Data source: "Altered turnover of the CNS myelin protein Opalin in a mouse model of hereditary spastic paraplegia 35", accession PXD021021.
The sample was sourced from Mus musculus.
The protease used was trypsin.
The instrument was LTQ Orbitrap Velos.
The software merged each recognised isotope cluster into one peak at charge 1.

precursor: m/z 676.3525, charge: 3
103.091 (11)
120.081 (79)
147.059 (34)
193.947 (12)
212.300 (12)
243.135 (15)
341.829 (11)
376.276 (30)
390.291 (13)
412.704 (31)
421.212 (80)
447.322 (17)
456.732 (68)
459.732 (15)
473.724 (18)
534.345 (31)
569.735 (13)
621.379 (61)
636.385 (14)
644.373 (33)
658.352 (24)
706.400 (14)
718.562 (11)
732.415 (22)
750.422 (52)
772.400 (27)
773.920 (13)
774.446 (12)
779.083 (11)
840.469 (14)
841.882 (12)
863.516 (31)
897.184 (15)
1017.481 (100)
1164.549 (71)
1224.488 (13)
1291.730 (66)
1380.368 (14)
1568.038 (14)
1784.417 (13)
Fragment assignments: 376.276 is y1 +K[TMT6plex] | 534.345 is y3 +SA | 621.379 is y4 +S | 750.422 is y5 +E | 863.516 is y6 +L | 658.352 is b3 +[TMT6plex]-QWN | 772.400 is b4 +N | 1017.481 is b6 +C[Propionamide]A | 1164.549 is b7 +F | 732.415 is y5-H2O | 243.135 is internal LE | 120.081 is F immonium
Candidate: [TMT6plex]-QWNNC[Propionamide]AFLESSAK[TMT6plex] 0.99
Modifications: a TMT 6/10/11-plex tag on the N-terminus, propionamide on C5 and a TMT 6/10/11-plex tag on K13
Formula: C84[13C]8H141N21[15N]2O26S
Precursor mass error: +0.4 ppm
Backbone bonds with an ion: 8 of 12
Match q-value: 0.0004
Residues the ladder does not order: Q1-N3, C5-A6, S11-A12